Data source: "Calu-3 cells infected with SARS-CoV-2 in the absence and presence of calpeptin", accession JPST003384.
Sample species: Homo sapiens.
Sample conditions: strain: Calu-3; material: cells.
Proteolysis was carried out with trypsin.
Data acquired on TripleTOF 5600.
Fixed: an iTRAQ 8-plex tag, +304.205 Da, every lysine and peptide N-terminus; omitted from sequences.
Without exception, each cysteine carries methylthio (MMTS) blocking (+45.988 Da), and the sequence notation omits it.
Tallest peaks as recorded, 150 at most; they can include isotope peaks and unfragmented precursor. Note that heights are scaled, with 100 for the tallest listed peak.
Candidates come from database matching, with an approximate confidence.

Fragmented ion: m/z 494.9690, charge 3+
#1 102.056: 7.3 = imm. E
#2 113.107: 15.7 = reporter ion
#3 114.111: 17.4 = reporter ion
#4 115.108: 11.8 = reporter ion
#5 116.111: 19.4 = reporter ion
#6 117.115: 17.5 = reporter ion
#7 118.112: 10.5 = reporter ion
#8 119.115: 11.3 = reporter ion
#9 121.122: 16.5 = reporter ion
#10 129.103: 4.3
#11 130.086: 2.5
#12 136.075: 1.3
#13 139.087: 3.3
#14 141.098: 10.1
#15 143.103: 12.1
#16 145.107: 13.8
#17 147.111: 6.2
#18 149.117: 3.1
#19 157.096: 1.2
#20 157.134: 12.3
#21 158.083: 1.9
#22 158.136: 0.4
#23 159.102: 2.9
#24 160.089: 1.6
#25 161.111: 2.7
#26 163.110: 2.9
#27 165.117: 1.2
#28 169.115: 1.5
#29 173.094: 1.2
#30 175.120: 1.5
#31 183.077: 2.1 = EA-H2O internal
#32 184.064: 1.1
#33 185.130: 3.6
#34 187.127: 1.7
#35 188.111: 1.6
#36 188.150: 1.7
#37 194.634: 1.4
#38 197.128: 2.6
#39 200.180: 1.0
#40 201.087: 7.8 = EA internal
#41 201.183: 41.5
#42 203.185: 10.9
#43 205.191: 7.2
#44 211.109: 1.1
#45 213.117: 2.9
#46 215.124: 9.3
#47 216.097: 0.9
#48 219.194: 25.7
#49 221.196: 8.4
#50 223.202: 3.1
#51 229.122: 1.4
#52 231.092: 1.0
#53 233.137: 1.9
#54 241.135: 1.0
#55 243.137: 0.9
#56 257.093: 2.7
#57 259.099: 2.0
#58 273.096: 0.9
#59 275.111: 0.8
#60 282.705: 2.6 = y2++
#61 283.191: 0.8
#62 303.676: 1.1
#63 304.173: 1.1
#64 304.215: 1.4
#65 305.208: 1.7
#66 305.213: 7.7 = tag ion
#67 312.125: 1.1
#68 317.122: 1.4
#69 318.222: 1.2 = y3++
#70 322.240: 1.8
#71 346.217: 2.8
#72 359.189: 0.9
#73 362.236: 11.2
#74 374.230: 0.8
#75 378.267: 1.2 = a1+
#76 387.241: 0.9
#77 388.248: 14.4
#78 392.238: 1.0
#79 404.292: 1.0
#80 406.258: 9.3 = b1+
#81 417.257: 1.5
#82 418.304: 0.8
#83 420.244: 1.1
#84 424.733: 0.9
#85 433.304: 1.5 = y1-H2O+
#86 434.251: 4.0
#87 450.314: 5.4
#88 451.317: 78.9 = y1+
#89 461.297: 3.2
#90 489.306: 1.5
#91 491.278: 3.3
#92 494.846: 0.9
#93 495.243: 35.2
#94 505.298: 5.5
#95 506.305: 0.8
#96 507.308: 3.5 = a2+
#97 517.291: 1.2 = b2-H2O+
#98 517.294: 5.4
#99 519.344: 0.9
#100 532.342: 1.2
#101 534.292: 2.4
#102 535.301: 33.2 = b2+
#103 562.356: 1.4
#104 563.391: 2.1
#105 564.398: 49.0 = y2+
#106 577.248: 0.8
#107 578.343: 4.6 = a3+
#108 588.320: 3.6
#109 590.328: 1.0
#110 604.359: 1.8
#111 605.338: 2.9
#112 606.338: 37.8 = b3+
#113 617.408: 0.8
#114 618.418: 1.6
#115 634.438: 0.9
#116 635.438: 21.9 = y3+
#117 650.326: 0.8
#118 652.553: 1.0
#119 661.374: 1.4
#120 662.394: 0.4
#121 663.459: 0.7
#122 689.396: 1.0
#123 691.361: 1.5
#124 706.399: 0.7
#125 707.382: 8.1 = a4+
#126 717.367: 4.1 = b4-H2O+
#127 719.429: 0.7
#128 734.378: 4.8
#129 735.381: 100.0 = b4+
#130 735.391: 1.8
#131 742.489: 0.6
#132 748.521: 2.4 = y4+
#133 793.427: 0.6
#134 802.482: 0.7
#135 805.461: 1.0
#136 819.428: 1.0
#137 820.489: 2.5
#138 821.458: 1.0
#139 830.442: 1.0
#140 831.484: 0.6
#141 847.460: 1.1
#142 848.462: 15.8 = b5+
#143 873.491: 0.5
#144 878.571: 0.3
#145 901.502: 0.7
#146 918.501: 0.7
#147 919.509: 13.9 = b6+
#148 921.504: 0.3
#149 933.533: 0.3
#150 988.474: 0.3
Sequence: TEAEIALK
How sure: firm
Mods: only the fixed ones | Error: -4.2 ppm | Explained intensity: 58% | From protein: Plectin (PLEC, Q15149) | Position in protein: 1987-1994 | Measured neutral mass: 1481.885 Da | Stretches of unproven order: none